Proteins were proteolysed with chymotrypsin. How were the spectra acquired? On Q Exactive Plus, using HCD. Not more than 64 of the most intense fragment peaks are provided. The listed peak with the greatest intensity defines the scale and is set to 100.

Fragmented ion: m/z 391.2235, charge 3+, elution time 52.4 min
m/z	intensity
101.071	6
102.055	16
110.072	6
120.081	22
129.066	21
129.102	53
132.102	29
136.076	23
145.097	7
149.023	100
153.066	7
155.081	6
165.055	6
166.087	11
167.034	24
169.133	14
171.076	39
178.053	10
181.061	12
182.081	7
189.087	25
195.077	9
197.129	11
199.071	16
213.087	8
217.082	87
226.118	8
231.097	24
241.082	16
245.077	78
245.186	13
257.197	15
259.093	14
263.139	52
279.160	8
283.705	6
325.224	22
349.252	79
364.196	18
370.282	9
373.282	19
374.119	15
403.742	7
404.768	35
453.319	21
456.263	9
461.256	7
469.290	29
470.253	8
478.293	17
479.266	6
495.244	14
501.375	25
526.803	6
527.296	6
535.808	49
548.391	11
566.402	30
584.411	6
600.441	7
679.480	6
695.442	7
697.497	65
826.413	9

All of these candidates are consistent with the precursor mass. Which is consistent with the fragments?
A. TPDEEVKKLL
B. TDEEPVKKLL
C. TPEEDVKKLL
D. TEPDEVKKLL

Final answer: B, TDEEPVKKLL. Ion types: b and y; matched: 6 for A, 10 for B, 6 for C and 7 for D.

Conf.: 99%
Interpreted peaks:
| m/z | ion |
|---|---|
| 102.055 | Imm-E |
| 132.102 | y1 |
| 189.087 | a2 |
| 199.071 | b2-H2O |
| 217.082 | b2 |
| 245.186 | y2 |
| 325.224 | int. PVK |
| 349.252 | y6²⁺ |
| 370.282 | int. KKL |
| 373.282 | y3 |
| 374.119 | int. DEE |
| 404.768 | y7-H2O²⁺ |
| 453.319 | int. PVKK |
| 469.290 | y8-H2O²⁺ |
| 478.293 | y8²⁺ |
| 501.375 | y4 |
| 526.803 | y9-H2O²⁺ |
| 527.296 | y9-NH3²⁺ |
| 535.808 | y9²⁺ |
| 566.402 | int. PVKKL |
| 600.441 | y5 |
| 697.497 | y6 |